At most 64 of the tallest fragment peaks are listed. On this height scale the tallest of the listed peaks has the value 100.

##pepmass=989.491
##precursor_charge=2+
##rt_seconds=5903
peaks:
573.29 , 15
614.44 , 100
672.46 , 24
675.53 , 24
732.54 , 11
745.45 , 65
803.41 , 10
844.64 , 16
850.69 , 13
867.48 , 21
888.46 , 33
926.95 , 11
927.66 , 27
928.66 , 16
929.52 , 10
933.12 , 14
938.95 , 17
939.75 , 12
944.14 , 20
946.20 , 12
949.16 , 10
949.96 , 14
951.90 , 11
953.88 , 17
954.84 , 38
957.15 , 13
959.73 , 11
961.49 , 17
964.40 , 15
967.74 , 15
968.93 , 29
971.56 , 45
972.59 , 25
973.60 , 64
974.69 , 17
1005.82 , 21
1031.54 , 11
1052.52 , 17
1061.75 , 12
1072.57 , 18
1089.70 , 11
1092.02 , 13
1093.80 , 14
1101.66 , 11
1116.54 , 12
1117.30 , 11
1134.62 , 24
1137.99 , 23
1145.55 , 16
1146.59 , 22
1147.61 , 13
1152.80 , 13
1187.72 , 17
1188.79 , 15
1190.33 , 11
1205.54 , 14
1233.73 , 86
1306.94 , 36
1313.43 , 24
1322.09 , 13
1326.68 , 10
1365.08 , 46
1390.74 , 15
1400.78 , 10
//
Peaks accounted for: y5 at 614.44, b10 at 1233.73, y6 at 745.45, y8 at 973.60, y11 at 1306.94, b7-H2O at 888.46, b9 at 1134.62, b5 at 672.46, y9 at 1072.57, y8 13C at 974.69, y7 at 844.64, b4 at 573.29
Candidate: [Carbamidomethyl]-TIDWVSFVEVMPQNQK (prob. 35%)

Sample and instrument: The sample was prepared from Mus musculus. The proteins were cleaved with trypsin. Data were collected on LTQ Orbitrap Elite. The fragment scans are low resolution (about ±0.5 m/z).